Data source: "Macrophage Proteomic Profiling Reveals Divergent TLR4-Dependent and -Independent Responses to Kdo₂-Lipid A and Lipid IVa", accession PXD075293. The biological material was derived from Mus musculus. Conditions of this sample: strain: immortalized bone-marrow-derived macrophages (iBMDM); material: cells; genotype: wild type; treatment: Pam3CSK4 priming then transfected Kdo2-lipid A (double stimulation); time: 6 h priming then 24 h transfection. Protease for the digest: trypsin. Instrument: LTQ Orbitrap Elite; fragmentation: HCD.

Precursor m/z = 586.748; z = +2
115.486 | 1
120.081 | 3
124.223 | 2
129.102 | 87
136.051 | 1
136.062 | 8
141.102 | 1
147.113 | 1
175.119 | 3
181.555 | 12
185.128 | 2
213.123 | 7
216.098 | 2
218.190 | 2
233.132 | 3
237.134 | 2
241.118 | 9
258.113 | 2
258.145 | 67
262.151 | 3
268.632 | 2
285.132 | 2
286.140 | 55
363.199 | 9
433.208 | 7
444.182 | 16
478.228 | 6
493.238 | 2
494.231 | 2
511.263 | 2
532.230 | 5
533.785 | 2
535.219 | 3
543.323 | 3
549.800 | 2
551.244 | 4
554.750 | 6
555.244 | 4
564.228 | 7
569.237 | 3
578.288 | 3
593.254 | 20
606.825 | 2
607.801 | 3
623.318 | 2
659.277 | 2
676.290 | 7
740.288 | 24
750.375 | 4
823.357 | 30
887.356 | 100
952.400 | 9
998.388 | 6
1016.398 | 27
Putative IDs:
1. [Carbamidomethyl]-VEFM[Oxidation]DDTSR 0.80
2. none of these 0.20
Precursor neutral mass: 1171.481 Da
Interpreted peaks:
ion	m/z
imm F	120.081
a1	129.102
y1	175.119
a2	258.145
y2	262.151
b2	286.140
y3	363.199
b3	433.208
y7++	444.182
y4	478.228
precursor-CH4SO++	554.750
y5	593.254
y6-CH4SO	676.290
y6	740.288
y7-CH4SO	823.357
y7	887.356
y8-CH4SO	952.400
y8	1016.398